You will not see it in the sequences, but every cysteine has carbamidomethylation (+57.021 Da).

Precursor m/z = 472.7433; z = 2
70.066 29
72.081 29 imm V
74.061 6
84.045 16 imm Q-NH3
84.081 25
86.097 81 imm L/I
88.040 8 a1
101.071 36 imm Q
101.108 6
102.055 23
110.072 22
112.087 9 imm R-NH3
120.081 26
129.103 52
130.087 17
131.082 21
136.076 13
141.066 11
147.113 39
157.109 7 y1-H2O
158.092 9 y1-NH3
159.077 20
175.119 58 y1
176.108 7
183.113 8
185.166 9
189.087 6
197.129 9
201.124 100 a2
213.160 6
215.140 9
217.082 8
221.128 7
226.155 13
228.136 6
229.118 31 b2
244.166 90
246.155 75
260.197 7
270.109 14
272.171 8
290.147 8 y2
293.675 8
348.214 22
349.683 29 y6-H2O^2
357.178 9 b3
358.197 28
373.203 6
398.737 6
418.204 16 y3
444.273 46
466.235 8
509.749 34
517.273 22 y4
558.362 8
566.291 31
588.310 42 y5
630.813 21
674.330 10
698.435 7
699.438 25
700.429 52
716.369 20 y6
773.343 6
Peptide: DLQAVQDR
Match probability: 0.99
Competing matches: none
Monoisotopic mass: 943.4723 Da
Precursor mass error: -0.3 ppm
Matched intensity: 37%
Cleavages seen: 6 of 7
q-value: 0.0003
From protein: Uncharacterized protein (Esi_0189_0025, D7FPF1)
Location: 161-168
Taxon: Ectocarpus siliculosus
Measured neutral mass: 943.472 Da
Order not fixed by the main ion series: D1-L2

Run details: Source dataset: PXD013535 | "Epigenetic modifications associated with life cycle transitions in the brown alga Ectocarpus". Origin (species): Ectocarpus siliculosus. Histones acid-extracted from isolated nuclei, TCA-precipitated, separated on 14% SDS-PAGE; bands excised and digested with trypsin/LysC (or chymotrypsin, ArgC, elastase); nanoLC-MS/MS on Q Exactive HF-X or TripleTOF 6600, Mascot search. The sample: strain: Ec32; material: histones from isolated nuclei; extract: acid-extracted histones, SDS-PAGE gel band, protease digest. Proteolysis: trypsin. Acquired on Q Exactive HF-X with HCD.